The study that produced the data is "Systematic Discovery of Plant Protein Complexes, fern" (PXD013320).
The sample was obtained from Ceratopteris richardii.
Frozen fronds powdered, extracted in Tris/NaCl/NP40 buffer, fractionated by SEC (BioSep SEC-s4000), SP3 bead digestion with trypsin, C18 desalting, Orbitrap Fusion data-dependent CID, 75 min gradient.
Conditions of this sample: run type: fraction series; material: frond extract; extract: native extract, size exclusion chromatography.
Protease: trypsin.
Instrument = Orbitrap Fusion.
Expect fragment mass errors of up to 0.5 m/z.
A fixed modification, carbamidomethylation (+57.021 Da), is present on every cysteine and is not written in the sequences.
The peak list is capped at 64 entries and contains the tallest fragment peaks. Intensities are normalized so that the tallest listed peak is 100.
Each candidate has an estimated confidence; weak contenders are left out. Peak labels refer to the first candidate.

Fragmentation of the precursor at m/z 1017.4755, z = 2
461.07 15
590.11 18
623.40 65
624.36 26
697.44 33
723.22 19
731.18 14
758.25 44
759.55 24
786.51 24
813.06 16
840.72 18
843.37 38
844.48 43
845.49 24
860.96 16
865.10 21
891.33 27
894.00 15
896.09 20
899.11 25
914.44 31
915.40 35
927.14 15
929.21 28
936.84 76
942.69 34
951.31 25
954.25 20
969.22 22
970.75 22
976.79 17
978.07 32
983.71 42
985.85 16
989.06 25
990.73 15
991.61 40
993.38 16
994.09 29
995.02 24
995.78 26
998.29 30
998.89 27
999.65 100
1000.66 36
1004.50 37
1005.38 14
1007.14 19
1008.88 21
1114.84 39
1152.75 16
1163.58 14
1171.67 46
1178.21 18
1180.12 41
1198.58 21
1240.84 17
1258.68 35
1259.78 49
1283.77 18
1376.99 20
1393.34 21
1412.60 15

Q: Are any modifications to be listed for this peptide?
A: Yes. Modification(s): acetylation on the N-terminus.

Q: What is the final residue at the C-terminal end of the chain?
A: R, arginine.

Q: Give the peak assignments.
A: [(623.40, "y5"), (786.51, "y6 +Y"), (843.37, "y7 +G"), (914.44, "y8 +A"), (1171.67, "y11 +GSL"), (1258.68, "y12 +S"), (461.07, "b4"), (590.11, "b5 +E"), (758.25, "b7-H2O"), (1163.58, "a12"), (624.36, "y5 M+1")]

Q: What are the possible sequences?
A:
#1 [+42.0106]-SDSEESVSGSLAGYPTLHR, 99%

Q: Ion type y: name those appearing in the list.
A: y5, y6, y7, y8, y11 and y12.